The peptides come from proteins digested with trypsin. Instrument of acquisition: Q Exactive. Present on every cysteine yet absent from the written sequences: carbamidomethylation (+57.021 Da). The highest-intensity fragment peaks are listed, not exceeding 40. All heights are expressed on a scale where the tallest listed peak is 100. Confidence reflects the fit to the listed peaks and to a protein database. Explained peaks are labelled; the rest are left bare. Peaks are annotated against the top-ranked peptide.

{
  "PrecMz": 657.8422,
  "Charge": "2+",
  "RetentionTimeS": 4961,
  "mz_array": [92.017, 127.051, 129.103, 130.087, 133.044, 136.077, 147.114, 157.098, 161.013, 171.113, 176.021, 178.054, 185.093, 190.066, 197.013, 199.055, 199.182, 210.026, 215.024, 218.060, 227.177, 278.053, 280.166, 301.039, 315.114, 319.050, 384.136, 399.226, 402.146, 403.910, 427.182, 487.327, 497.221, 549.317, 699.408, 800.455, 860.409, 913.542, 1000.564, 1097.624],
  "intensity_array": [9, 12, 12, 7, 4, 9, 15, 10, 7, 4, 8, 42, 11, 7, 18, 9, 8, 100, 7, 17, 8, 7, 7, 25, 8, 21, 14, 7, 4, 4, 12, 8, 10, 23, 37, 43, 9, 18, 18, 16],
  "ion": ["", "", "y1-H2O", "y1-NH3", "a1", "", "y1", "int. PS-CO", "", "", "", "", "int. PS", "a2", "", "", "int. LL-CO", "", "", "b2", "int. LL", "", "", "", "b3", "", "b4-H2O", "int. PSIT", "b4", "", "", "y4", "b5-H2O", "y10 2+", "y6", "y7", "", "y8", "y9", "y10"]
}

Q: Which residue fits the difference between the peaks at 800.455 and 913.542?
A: A gap of 113.087 fits leucine or isoleucine (L/I), residue mass 113.084.

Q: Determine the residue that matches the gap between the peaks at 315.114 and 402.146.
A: Between the peaks lies a gap of 87.032, matching serine (S), for which the residue mass is 87.032.

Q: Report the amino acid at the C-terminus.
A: Lysine, symbol K.

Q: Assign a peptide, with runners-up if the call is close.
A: CGPSITPDNLLK
P(correct): 99%

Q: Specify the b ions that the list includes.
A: b2, b3 and b4.